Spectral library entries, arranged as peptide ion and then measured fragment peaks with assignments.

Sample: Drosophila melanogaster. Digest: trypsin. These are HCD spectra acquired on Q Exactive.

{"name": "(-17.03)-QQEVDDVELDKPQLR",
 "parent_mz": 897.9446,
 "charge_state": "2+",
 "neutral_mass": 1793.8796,
 "mz": [102.055,110.071,120.081,129.066,129.102,130.086,131.118,136.076,147.113,173.128,175.119,183.112,201.123,212.103,225.122,226.118,229.116,233.128,240.098,242.150,261.123,288.202,326.132,330.129,338.181,341.145,344.145,352.113,369.140,376.149,422.202,440.212,459.172,468.208,490.777,496.291,499.783,513.314,549.320,583.234,606.832,641.409,664.347,698.259,708.790,713.882,740.788,756.436,797.331,801.432,869.519,998.563,1041.417,1097.630,1103.567,1156.455,1212.661,1231.621,1309.659,1327.682,1352.557,1353.585,1416.567,1426.710],
 "intensity": [12,10,9,8,25,6,16,24,8,28,26,7,38,10,9,9,7,18,64,13,9,6,6,15,35,13,10,15,100,11,5,21,15,46,6,9,7,91,17,12,13,89,9,19,12,11,9,33,7,6,31,51,6,18,7,6,16,6,6,33,8,7,10,6],
 "annotation": ["Imm-E","","","","","","","","","","y_1","","","a_2","","PQ internal","","","b_2","QL internal","","y_2","EVD-H2O internal","VDD internal","","a_3","EVD internal","b_3-NH3","b_3","","","a_4","EVDD internal","b_4","y_8-H2O++","y_4-NH3","y_8++","y_4","y_9++","b_5","y_10++","y_5","y_11++","b_6","","y_12++","","y_6","b_7","","y_7","y_8","","y_9","","","y_10","","","y_11","","","",""]}
Estimated probability: 0.99

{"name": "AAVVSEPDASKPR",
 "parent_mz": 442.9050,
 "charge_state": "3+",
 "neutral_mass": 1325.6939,
 "mz": [102.055,110.072,111.045,113.096,115.087,116.071,120.081,126.055,129.055,129.103,130.086,136.062,136.076,143.082,143.118,147.065,154.051,155.082,159.113,169.097,171.077,171.113,171.149,175.119,185.092,187.108,189.087,197.129,199.072,199.144,207.112,209.093,213.087,217.082,221.007,239.095,242.150,251.048,255.145,268.164,272.172,284.125,298.141,312.931,329.956,330.940,337.185,362.948,376.706,385.712,400.266,441.228,472.749,482.189,487.301,493.748,543.283,558.337,673.363,770.418,899.451,968.474,969.470,986.491],
 "intensity": [9,2,2,2,28,2,1,2,4,9,2,2,2,31,9,5,2,2,7,8,3,5,33,6,2,7,16,10,2,11,2,2,11,13,2,2,18,14,2,2,14,2,7,2,5,2,7,1,5,100,6,17,2,2,8,7,6,27,20,69,6,2,2,18],
 "annotation": ["Imm-E","","","","a_2","","","","","","","","","b_2","AV-CO internal","","","","VS-CO internal","VS-H2O internal","","AV internal","VV-CO internal","y_1","PD-CO internal","VS internal","SE-CO internal","","SE-H2O internal","VV internal","","","PD internal","SE internal","","","b_3","","y_2-NH3","","y_2","PDA internal","","","","","y_6++","","y_7-H2O++","y_7++","y_3","y_8-H2O++","","","y_4","y_9++","y_10++","y_5","y_6","y_7","y_8","y_9-H2O","y_9-NH3","y_9"]}
Estimated probability: 0.99

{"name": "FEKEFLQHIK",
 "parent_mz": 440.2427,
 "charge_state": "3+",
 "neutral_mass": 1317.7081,
 "mz": [101.071,102.055,103.054,110.072,120.081,129.102,130.086,131.081,136.076,147.113,159.092,159.112,173.128,175.119,183.149,187.108,187.144,193.131,197.128,199.180,201.124,204.134,211.144,223.155,233.165,237.134,240.134,244.165,249.098,249.123,249.159,251.046,251.150,260.196,262.139,277.118,288.203,351.210,354.154,361.199,368.230,372.165,379.209,385.255,386.182,397.256,407.190,456.293,508.289,509.272,525.318,543.324,566.367,585.324,595.393,599.316,603.329,609.273,637.325,638.409,708.347,785.466,914.508,999.545],
 "intensity": [5,4,3,42,100,48,11,3,14,16,4,10,11,20,11,3,3,8,4,3,5,4,5,6,5,4,7,5,5,12,3,9,7,5,3,4,4,3,3,4,7,7,4,37,6,6,5,6,4,4,4,11,5,5,9,3,8,4,3,3,3,3,3,3],
 "annotation": ["Imm-Q","Imm-E","","Imm-H","Imm-F","y_1-H2O","y_1-NH3","","","y_1","","","","","","","","","","","","","","","","","","","","a_2","","","","y_2","","b_2","","","","","","","LQH internal","","","y_3","","","y_4-NH3","","y_4","","","","","","","","","","","y_6","y_7",""]}
Estimated probability: 0.99

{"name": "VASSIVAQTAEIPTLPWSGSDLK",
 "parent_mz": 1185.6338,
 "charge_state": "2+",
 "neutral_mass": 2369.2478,
 "mz": [101.071,120.081,129.102,136.076,147.113,169.133,171.113,173.128,201.123,240.134,258.144,260.197,270.144,282.181,283.141,284.139,299.170,309.155,327.166,341.182,345.178,353.218,359.193,387.228,392.215,405.214,412.261,413.239,422.241,426.237,430.268,440.251,452.292,458.261,511.284,519.278,529.291,539.319,557.328,592.332,606.310,610.354,628.370,630.252,743.336,756.426,792.389,839.462,871.429,889.441,934.515,941.435,1002.522,1054.514,1057.558,1119.607,1182.624,1200.625,1313.712,1442.761,1513.788,1514.811,1614.834,1615.863],
 "intensity": [5,8,13,10,6,5,10,5,7,9,9,6,7,6,6,6,6,8,18,11,6,7,8,6,9,8,6,5,6,5,12,25,5,21,10,11,6,10,8,8,23,6,5,16,7,6,5,6,7,100,6,8,10,5,6,8,6,87,12,7,8,8,9,7],
 "annotation": ["Imm-Q","","y_1-H2O","","y_1","","b_2","SI-CO internal","SI internal","b_3-H2O","b_3","y_2","","","","PW internal","VAQ internal","","b_4-H2O","","b_4","","ASSI internal","","","","","","","","a_5","b_5-H2O","","b_5","","y_5","","b_6-H2O","b_6","","y_6","b_7-H2O","b_7","PWSGSD internal","","b_8","y_7","b_9-H2O","y_8-H2O","y_8","","","y_9","","b_11","","y_11-H2O","y_11","y_12","y_13","y_14","","y_15",""]}
Estimated probability: 0.99